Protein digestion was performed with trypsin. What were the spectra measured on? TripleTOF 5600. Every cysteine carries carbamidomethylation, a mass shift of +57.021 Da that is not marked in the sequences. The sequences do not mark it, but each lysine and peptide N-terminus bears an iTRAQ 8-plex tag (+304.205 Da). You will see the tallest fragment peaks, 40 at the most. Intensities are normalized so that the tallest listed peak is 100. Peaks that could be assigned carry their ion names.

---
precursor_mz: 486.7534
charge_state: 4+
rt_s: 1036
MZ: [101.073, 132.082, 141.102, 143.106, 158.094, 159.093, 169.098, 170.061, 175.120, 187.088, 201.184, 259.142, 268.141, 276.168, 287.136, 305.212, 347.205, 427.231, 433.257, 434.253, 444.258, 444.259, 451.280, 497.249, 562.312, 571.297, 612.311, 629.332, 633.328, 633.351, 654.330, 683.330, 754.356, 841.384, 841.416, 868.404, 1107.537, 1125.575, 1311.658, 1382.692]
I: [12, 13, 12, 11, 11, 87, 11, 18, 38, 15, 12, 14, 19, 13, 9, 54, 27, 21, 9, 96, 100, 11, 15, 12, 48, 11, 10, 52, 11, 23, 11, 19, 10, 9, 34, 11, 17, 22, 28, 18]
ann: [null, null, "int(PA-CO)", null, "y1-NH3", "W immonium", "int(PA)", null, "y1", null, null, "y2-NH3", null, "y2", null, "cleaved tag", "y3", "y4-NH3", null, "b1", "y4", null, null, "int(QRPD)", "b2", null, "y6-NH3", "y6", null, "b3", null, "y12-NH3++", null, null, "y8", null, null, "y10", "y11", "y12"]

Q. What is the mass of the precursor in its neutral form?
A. M = (m/z − 1.00728) × 4 = 1942.984 Da.

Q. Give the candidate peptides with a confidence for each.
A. EQAWQRPDGQPATR (very high)

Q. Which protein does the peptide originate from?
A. Heparan sulfate proteoglycan 2 (HSPG2, A0ABI8AJX6), residues 1078 to 1091.

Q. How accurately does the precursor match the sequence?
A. Error -3.7 ppm vs. calculated m/z 486.7552.

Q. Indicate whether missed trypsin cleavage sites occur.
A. No missed sites.

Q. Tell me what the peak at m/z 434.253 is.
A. The peak at m/z 434.253 comes from b1, that is, the first residue (E), charge 1+.